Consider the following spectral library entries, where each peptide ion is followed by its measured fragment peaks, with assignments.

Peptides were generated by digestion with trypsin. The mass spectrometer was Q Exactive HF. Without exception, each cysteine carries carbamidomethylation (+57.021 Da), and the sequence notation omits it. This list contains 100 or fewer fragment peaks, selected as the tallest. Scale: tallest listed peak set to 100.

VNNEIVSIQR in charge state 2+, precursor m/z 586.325
> 172.0714[32]
> 175.1187[35] y1
> 186.1254[6] a2
> 197.0922[6] b2-17
> 200.1400[6]
> 212.0657[7]
> 214.1176[13] b2
> 229.0923[77] internal NN
> 244.0925[15] internal NE
> 311.1352[12] b3-17
> 328.1616[9] b3
> 375.2339[12]
> 440.1721[12] b4-17
> 457.2055[14] b4
> 469.9426[8]
> 488.3189[10]
> 503.2941[66] y4
> 589.3654[39]
> 602.3607[100] y5
> 715.4448[68] y6
> 718.4090[13]
> 832.4526[91]
> 844.4924[12] y7
> 945.5276[11]
> 958.5361[45] y8
Reliability: 0.99